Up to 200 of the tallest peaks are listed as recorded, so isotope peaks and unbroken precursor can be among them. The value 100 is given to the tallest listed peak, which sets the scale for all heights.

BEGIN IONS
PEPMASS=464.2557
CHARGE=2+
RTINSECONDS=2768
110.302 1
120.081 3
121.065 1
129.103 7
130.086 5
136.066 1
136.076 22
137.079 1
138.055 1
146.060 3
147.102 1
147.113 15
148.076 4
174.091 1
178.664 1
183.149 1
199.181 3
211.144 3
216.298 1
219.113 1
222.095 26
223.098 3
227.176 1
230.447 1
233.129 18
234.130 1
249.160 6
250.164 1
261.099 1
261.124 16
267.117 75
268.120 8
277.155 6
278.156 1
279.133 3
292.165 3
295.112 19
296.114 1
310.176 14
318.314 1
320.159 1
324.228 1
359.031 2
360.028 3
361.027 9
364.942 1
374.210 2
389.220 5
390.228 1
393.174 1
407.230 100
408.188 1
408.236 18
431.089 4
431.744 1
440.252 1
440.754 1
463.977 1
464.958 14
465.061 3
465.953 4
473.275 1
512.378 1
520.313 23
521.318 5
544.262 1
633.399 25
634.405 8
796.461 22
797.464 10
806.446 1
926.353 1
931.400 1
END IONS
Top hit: MYILPYK, very strong, 99%
Modifications: none
Chemical formula: C46H70N8O10S
Mass error: +3.5 ppm
Bonds covered: 6 of 6
Source protein: Beta-1,4-galactosyltransferase 6 (B4GALT6, Q9UBX8)
Position in protein: 257-263
Protein's organism: Homo sapiens
Observed mass: 926.497 Da
Fragment matches:
129.103,y1-H2O
130.086,y1-NH3
136.076,immonium Y
137.079,immonium Y isotope
147.113,y1
183.149,int(LP-CO)
199.181,int(IL-CO)
211.144,int(LP)
227.176,int(IL)
233.129,int(PY-CO)
234.130,int(PY-CO) isotope
249.160,int(YI-CO)
250.164,int(YI-CO) isotope
261.124,int(PY)
267.117,a2
268.120,a2 isotope
277.155,int(YI)
278.156,int(YI) isotope
292.165,y2-H2O
295.112,b2
296.114,b2 isotope
310.176,y2
324.228,int(ILP)
374.210,int(LPY)
389.220,y3-H2O
407.230,y3
408.236,y3 isotope
520.313,y4
521.318,y4 isotope
633.399,y5
634.405,y5 isotope
796.461,y6
797.464,y6 isotope

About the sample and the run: Organism of origin: Homo sapiens. Fragmentation = HCD.